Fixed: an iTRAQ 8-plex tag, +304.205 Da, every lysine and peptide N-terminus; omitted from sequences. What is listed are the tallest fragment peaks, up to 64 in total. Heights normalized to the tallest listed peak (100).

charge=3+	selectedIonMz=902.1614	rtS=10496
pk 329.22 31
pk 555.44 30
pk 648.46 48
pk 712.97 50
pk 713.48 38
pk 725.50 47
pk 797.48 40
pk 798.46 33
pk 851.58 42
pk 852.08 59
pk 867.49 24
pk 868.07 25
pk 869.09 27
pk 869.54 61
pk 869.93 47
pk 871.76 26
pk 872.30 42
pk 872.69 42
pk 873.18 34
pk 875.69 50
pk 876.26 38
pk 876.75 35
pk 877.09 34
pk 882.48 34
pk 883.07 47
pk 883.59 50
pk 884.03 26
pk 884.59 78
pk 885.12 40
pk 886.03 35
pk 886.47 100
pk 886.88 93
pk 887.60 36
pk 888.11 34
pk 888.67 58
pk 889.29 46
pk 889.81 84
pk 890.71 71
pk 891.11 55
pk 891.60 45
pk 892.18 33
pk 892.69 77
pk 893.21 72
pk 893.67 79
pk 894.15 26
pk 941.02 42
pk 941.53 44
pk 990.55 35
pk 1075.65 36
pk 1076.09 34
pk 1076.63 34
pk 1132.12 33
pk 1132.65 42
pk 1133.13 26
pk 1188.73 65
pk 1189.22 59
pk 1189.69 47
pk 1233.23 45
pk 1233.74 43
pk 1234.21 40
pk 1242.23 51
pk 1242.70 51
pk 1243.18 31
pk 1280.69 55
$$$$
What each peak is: 329.22 (y3) | 555.44 (y5) | 648.46 (b3) | 712.97 (y13²⁺) | 725.50 (y7) | 867.49 (b12²⁺) | 941.02 (b13²⁺) | 990.55 (b14²⁺) | 1075.65 (b16²⁺) | 1132.12 (b17²⁺) | 1188.73 (b18²⁺) | 1280.69 (b8)
Rank 1: VMIPQDEYPEINFVGLLIGPR (fairly high, 90%)
Mods: only the fixed ones; Formula: C118[13C]7H198N29[15N]O34S; Calculated monoisotopic mass: 2703.4613 Da; Intensity explained: 17%; Bonds covered: 8 of 20; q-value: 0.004; Neutral mass: 2703.462 Da

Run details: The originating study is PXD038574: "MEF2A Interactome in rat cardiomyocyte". The analysed material came from Rattus norvegicus. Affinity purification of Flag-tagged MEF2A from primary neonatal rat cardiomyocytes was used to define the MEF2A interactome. Sample details: strain: Sprague Dawley; material: primary neonatal cardiomyocytes; treatment: anti-Flag immunoprecipitation; medium: DMEM/F12 with 10% fetal bovine serum; mixed conditions: 3 Flag-MEF2A transfected and 3 non-transfected control IPs. For digestion, trypsin was used. Fragmentation was carried out by CID, with Orbitrap Fusion as the instrument. Fragment tolerance: 0.5 m/z.